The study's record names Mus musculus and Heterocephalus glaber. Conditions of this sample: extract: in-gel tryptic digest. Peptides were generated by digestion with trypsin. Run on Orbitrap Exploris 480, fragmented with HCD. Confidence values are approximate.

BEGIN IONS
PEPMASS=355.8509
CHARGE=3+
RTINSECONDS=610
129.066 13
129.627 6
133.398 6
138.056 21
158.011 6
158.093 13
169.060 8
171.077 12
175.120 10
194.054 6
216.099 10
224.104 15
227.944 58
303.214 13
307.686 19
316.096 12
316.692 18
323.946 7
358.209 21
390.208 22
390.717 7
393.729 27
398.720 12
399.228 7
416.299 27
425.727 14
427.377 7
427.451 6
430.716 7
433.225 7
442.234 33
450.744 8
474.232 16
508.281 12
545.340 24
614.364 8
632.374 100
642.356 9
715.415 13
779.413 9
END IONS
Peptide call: TNAM(ox)SEIKR
Confidence in the match: confident
Close rivals: none found
Modified residues: oxidation on M4; Molecular formula: C42H76N14O16S; Mass error: +2.3 ppm; Backbone bonds with an ion: 7 of 8; Observed mass: 1064.531 Da; Order taken from the database: T1-N2
Peak assignments:
m/z 158.093: y1-NH3
m/z 175.120: y1
m/z 216.099: b2
m/z 303.214: y2
m/z 307.686: y5-H2O++
m/z 316.692: y5++
m/z 358.209: y6-CH4SO++
m/z 390.208: y6++
m/z 393.729: y7-CH4SO++
m/z 416.299: y3
m/z 425.727: y7++
m/z 474.232: y8-NH3++
m/z 545.340: y4
m/z 614.364: y5-H2O
m/z 632.374: y5
m/z 715.415: y6-CH4SO
m/z 779.413: y6